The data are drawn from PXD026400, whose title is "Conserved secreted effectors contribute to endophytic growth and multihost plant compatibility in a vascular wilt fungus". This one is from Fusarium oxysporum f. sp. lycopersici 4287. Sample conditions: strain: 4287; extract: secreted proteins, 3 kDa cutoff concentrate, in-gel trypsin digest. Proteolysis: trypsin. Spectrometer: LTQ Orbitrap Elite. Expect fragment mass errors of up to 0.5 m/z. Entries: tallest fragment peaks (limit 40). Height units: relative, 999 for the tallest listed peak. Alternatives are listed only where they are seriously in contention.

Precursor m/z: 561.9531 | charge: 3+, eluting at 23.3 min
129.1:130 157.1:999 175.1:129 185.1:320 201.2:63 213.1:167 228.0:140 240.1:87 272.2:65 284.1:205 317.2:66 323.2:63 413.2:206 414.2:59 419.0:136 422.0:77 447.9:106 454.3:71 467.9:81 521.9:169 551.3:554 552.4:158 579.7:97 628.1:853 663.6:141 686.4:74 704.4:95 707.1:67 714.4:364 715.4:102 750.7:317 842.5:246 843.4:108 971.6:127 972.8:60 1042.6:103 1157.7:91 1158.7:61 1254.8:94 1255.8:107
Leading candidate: ALSSAPDAEKYPHAAR (confident)
Modifications: none
Theoretical neutral mass: 1682.8376 Da
Intensity explained: 79%
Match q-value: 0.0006
Source protein: Elongation factor 1-beta (FOXG_00385, A0A0J9U637)
Measured neutral mass: 1682.837 Da
Order not fixed by the main ion series: A1-L2
Matched peaks: y1+ +R = 175.1, y3+ +AA = 317.2, y4+ +H = 454.3, y4++ = 228.0, y5+ +P = 551.3, y6+ +Y = 714.4, y7+ +K = 842.5, y8+ +E = 971.6, y9+ +A = 1042.6, y9++ = 521.9, y10+ +D = 1157.7, y10++ = 579.7, y11+ +P = 1254.8, y11++ = 628.1, y11+++ = 419.0, y12++ +A = 663.6, y13++ +S = 707.1, y14++ +S = 750.7, b2+ +AL = 185.1, b3+ +S = 272.2, a2+ or y1-H2O+ = 157.1, y5+ 13C = 552.4, y6+ 13C = 715.4, y7+ 13C = 843.4, y8+ 13C = 972.8, y10+ 13C = 1158.7